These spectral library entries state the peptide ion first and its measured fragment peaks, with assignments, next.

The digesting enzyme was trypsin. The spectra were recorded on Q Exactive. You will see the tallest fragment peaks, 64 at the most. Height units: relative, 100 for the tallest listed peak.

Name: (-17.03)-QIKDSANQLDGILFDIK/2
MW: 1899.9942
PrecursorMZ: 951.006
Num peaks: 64
120.081 18 imm F
127.039 62
129.102 100 y1-18
130.086 33 y1-17
136.076 7
145.049 12
147.113 54 y1
169.049 35
187.060 45
195.113 11
197.129 11 a2
199.108 8
201.124 12
205.071 28
218.603 6
221.129 6
226.119 11
227.102 10
229.071 25
242.186 11 y2-18
243.109 7 int. NQ
244.130 9 int. KD
247.081 12
260.197 85 y2
261.162 10 int. LF
263.104 10 int. FD
284.197 8 int. GIL
286.140 19 int. LDG
353.223 9 b3
375.224 32 y3
376.185 33 int. LFD
399.224 12 int. LDGI
450.234 20 b4-18
461.277 6
468.246 51 b4
482.263 6
510.257 7
522.293 35 y4
546.292 7
555.276 13 b5
598.322 7 a6
608.303 8 b6-18
626.310 10 b6
635.377 39 y5
723.332 8 b7-17
740.355 15 b7
757.380 8
805.483 33 y7
847.513 6
848.521 9
851.411 14
868.417 8 b8
904.069 7
915.562 9
917.581 11
920.508 18 y8
932.570 14
933.567 29
935.581 8
1033.596 13 y9
1034.613 8
1096.523 8 b10
1144.632 7 y10-17
1153.550 8 b11
Est. probability: 99%

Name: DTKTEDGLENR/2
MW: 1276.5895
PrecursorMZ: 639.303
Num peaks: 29
120.081 5
122.576 4
129.102 100
134.089 5
136.076 11
142.142 5
175.120 9 y1
186.123 14
189.087 5 a2
217.082 4 b2
218.217 4
230.078 4
230.150 10
248.695 4
289.162 10 y2
384.186 7
394.211 6
394.714 8
396.230 4
488.242 4
530.803 5
560.836 12
588.309 20 y5
703.337 9 y6
832.379 17 y7
915.430 6
933.423 33 y8
1061.507 6
1307.631 5
Est. probability: 99%

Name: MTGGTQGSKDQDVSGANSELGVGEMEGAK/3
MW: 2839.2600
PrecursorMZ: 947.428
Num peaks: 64
129.102 61 y1-18
130.086 10 y1-17
147.113 17 y1
159.076 7 int. TG
160.079 36
175.119 9
186.088 9 int. QG
187.074 13
187.107 11 int. VS
198.087 8 int. TGG-18
202.082 19 int. NS
205.101 24 a2
216.098 21 int. TGG
216.134 8 int. SK
216.901 9
216.927 13
217.081 9 int. SE
218.150 9 y2
226.118 8
233.096 25 b2
244.092 17 int. DQ
261.090 9 int. EM
272.105 11 b3-18
275.171 46 y3
299.135 9
313.113 7 int. NSE-18
318.110 16 int. GEM
326.145 9
330.139 15 int. SGAN
331.126 9 int. NSE
343.163 9 int. QDV
359.119 10 int. DQD
386.203 14 y4-18
404.214 35 y4
430.182 11
499.213 8
535.255 47 y5
537.242 7 b11-18^2
558.230 9 b6-18
576.242 7 b6
603.251 7
631.265 13
664.296 11 y6
673.311 7
703.306 9 y7-18
713.299 7
721.318 98 y7
730.332 10
731.321 9
820.390 25 y8
877.408 100 y9
917.411 7
938.468 8
974.417 13
990.491 54 y10
992.479 8
1075.471 8
1091.482 8 b11
1101.507 7
1119.530 15 y11
1206.538 27
1305.567 12 b13
1320.607 15 y13
1535.689 10 y16
Est. probability: 99%

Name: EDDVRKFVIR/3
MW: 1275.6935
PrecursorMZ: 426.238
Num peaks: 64
120.081 100 imm F
129.066 6
129.102 84
130.086 10
136.076 36
143.082 7
143.118 6
147.112 14
155.081 8
156.077 8
157.109 7 y1-18
158.092 10 y1-17
159.078 5
159.092 6
173.129 8
175.119 81 y1
181.061 30
183.113 8
185.165 12 int. VI-28
187.072 6
187.108 14
197.128 6
199.071 20
201.123 29
207.113 7
213.160 6 int. VI
215.139 6
219.149 9
226.118 7
227.066 16 b2-18
229.118 9
239.149 11
240.134 10
244.166 22
251.151 11
252.176 9
268.176 11
271.176 14 y2-17
274.188 11
285.203 18 int. RK
288.203 42 y2
342.093 6 b3-18
384.272 17 int. VRK
387.271 54 y3
401.259 11 y6-17^2
402.248 10
409.771 18 y6^2
413.168 7
422.719 21
450.794 13 y7-17^2
459.306 57 y7^2
499.296 7 int. DVRK
516.820 17 y8^2
534.342 37 y4
535.261 9
574.332 8 y9^2
597.262 7 b5-18
614.291 8
616.345 7
662.435 17 y5
697.398 8
703.373 9
725.354 11 b6-18
794.448 10
Est. probability: 99%

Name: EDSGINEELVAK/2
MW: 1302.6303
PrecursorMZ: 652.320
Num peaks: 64
120.081 22
127.050 14
129.066 15
129.102 100 y1-18
130.087 20 y1-17
136.076 46
143.118 19
147.113 38 y1
159.077 21
169.133 15
172.072 68
175.119 45
181.061 29
183.113 13
185.165 14
186.087 14
197.128 13
199.071 38
200.140 14 y2-18
201.123 17 y2-17
203.103 21
215.138 14
216.098 34
217.081 18 a2
217.304 19
218.150 52 y2
225.100 12
227.066 39 b2-18
228.134 16
232.140 14
240.134 21
243.131 14
244.093 56
245.075 23 b2
257.160 17
285.156 31 int. GIN
287.135 14
296.087 34
301.115 17
314.099 20 b3-18
317.218 30 y3
325.115 23
353.109 33
371.119 33 b4-18
372.180 16 int. EEL
373.134 49 int. NEE
402.162 29
430.302 26 y4
456.204 16
473.283 70
486.218 39 int. INEE
559.346 20 y5
585.287 13
588.310 27
675.330 12
687.381 26
785.412 13
788.424 77
802.431 55 y7
901.509 21
918.463 43
1016.536 23
1017.536 34
1026.522 12
Est. probability: 99%

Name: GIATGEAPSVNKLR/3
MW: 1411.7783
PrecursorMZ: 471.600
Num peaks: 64
120.081 29
129.102 59
130.050 6
130.087 9
136.076 11
141.066 8 int. TG-18
141.102 8 int. AP-28
143.118 100 a2
145.097 8 int. AT-28
147.113 12
155.081 9 int. AT-18
157.097 4 int. PS-28
157.134 9
159.077 20 int. TG
166.086 4
167.082 4 int. PS-18
169.097 7 int. AP
169.133 4
171.113 34 b2
173.092 12 int. AT
173.129 17
175.119 23 y1
183.112 5
185.091 7 int. PS
187.071 23 int. GE
197.128 7
199.107 5
201.088 10 int. EA
201.123 15
207.113 6
212.103 11
213.086 8
215.139 48
216.531 10
226.118 5
229.118 5
229.154 4
235.119 16
240.133 7
242.149 5 b3
258.108 13 int. GEA
270.108 5 int. TGE-18
288.118 17 int. TGE
288.203 6 y2
298.103 5
313.150 4
341.145 6
359.155 5 int. ATGE
400.267 5
407.250 34 y7^2
416.299 4 y3
417.244 11
442.770 12 y8^2
526.303 4
530.340 16 y4
617.363 6
629.414 10 y5
681.287 4
716.443 22 y6
796.468 7 y7-17
813.494 82 y7
873.474 4
884.533 17 y8
1070.589 8 y10
Est. probability: 99%